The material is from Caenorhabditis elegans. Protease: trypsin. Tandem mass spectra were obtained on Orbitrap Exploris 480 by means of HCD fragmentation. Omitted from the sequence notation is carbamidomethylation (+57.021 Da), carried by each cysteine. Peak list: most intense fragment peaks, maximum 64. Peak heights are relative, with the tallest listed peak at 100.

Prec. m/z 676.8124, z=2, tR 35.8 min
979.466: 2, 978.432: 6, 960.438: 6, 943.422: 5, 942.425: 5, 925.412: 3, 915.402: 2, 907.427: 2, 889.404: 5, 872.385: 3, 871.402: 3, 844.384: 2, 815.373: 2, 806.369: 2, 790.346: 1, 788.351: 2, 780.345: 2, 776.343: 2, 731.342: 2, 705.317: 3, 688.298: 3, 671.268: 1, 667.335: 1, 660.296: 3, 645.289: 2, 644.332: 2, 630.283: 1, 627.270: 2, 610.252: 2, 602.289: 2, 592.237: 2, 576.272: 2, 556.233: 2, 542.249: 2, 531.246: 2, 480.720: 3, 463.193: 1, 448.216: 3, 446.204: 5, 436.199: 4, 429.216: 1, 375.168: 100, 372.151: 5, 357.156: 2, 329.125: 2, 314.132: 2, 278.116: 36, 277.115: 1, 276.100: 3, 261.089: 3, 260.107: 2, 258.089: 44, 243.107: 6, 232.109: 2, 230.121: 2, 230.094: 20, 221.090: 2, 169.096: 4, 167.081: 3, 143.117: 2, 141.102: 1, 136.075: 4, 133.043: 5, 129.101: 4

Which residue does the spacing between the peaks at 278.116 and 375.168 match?
The gap equals 97.052 and corresponds to proline (P), which has a residue mass of 97.053.

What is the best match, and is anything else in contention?
* YGINQETTAPCV | almost certain

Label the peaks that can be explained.
y3 at 375.17, int PC at 258.09, y2 at 278.12, int PC-28 at 230.09, int NQ at 243.11, b9-18 at 960.44, y4 at 446.20, b8-18 at 889.40, C(cam) immonium at 133.04, int NQE at 372.15, Y immonium at 136.08, int AP at 169.10, b6-17 at 688.30, b6 at 705.32, b4 at 448.22, b7 at 806.37, b7-18 at 788.35, y2-18 at 260.11, b2 at 221.09, y3-18 at 357.16, int APC at 329.13, b5 at 576.27, int AP-28 at 141.10, y6-18 at 630.28

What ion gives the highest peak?
That peak, m/z 375.168, is y3: the last 3 residues (PCV), charge 1+.